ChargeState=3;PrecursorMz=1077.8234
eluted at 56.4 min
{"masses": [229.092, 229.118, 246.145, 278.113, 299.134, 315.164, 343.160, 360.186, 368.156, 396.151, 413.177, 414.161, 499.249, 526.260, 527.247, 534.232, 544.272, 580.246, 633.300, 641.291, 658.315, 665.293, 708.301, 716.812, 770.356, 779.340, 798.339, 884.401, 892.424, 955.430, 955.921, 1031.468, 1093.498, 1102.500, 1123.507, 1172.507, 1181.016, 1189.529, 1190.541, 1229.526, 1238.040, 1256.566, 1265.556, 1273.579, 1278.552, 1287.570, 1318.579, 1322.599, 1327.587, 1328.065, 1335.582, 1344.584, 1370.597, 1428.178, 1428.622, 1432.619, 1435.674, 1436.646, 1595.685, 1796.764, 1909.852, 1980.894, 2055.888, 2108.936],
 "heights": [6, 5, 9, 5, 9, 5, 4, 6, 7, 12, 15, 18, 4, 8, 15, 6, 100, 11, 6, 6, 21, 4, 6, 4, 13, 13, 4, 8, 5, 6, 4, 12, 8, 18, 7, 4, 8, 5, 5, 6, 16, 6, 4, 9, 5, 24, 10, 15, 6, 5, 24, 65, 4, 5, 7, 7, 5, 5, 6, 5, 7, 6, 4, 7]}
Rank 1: YNQQVHNFASENYSNIAQHDNVNPSGGNL
ID confidence: 0.99
Modifications: none | Elemental formula: C137H199N43O49 | Precursor error: +2.5 ppm | Share of listed intensity explained: 80% | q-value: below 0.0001 | Measured neutral mass: 3230.448 Da
Matched peaks:
544.272 y(6)
1344.584 b(23)^2
1287.570 b(22)^2
1335.582 b(23)-18^2
658.315 y(7)
1102.500 b(9)
1238.040 b(21)^2
1322.599 y(13)
527.247 y(6)-17
413.177 internal PSGGN
770.356 b(6)
1031.468 b(8)
1318.579 b(11)
246.145 y(2)
299.134 internal NPS
884.401 b(7)
1181.016 b(20)^2
526.260 y(6)-18
1123.507 y(11)
1432.619 b(12)
2108.936 b(18)
1909.852 b(16)
708.301 b(12)-17^2
633.300 b(5)
534.232 b(4)
229.092 internal GGN
1229.526 b(21)-17^2
641.291 y(7)-17
1595.685 b(13)
360.186 y(4)
955.430 b(16)^2
1980.894 b(17)
1190.541 b(10)+i
1189.529 b(10)
229.118 y(2)-17
1278.552 b(22)-18^2
1436.646 b(25)^2
1435.674 y(14)
278.113 b(2)
1796.764 b(15)
315.164 internal SNI
1172.507 b(10)-17
343.160 y(4)-17
798.339 b(13)^2
716.812 b(12)^2

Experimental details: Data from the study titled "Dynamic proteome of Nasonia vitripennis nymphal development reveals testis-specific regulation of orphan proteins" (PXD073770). The material is from Nasonia vitripennis. Proteolysis: trypsin. Run on Q Exactive HF.